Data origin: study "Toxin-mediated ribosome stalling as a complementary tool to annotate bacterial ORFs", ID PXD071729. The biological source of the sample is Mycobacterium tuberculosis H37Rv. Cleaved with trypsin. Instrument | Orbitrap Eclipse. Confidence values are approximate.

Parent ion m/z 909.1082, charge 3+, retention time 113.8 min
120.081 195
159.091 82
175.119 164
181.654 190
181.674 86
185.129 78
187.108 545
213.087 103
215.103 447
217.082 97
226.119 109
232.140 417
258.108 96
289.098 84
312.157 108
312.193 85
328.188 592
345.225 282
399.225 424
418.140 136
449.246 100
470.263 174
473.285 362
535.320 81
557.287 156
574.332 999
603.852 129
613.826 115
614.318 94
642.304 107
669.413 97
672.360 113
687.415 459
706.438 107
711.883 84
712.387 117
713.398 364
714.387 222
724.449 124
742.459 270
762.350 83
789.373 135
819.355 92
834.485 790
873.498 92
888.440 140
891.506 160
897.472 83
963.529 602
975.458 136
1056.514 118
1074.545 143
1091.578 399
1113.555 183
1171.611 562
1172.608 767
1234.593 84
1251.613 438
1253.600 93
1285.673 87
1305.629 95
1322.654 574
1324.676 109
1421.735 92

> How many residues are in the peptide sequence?
26 residues long.

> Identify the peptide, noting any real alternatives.
DVLAAGDFWGGAGSVAC[+57.0215]QEFITQLGR
Match probability: 99%

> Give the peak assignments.
175.12 → y1
232.14 → y2
345.23 → y3
473.29 → y4
574.33 → y5
687.42 → y6
834.49 → y7
963.53 → y8
1091.58 → y9
1251.61 → y10
1322.65 → y11
1421.74 → y12
1305.63 → y25^2+
215.10 → b2
328.19 → b3
399.23 → b4
470.26 → b5
642.30 → b7
789.37 → b8
975.46 → b9
669.41 → y6-H2O
1074.55 → y9-NH3
1234.59 → y10-NH3
187.11 → a2
614.32 → a7
185.13 → int LA
258.11 → int QE
289.10 → int C[+57.0215]Q
418.14 → int C[+57.0215]QE
120.08 → imm(F)
159.09 → imm(W)

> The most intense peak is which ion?
You are looking at y5 at m/z 574.332, which corresponds to the last 5 residues (TQLGR), charge 1+.

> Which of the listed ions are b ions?
b2, b3, b4, b5, b7, b8 and b9.

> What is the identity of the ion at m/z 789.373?
For m/z 789.373, the assignment is b8: the first 8 residues (DVLAAGDF), charge 1+.